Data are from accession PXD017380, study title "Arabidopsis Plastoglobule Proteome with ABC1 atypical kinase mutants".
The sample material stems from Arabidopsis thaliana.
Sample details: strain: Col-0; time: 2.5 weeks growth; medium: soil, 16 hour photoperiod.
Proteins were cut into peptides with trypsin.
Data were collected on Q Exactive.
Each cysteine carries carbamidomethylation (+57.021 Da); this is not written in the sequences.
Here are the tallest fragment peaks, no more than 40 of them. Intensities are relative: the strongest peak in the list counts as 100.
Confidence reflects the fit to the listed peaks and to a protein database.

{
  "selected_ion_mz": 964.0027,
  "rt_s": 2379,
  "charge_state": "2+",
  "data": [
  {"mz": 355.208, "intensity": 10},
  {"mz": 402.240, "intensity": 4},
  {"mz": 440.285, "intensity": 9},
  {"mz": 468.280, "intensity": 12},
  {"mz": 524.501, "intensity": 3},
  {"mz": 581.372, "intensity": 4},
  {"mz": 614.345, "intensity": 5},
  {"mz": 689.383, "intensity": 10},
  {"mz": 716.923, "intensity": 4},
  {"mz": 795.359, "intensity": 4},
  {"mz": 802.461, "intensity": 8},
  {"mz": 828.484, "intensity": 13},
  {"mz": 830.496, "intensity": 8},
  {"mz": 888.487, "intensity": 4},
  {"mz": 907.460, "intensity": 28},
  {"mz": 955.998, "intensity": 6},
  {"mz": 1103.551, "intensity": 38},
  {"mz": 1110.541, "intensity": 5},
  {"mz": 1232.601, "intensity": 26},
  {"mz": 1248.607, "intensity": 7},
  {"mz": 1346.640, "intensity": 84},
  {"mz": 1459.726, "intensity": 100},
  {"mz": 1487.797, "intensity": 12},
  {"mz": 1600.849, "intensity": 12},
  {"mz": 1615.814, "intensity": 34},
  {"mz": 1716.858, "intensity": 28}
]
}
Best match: LPTGVINEGEDIWTGVAR
Confidence in the match: firm, 99%
Mods: none
Mass error: +3.2 ppm
Intensity explained: 78%
Neutral mass: 1925.991 Da
Order taken from the database: G4-V5, G9-D11, W13-R18
Assignments: 689.383 -> y(6), 802.461 -> y(7), 1103.551 -> y(10), 1232.601 -> y(11), 1346.640 -> y(12), 1459.726 -> y(13), 1615.814 -> y(15), 1716.858 -> y(16), 907.460 -> y(17)²⁺, 468.280 -> b(5), 581.372 -> b(6)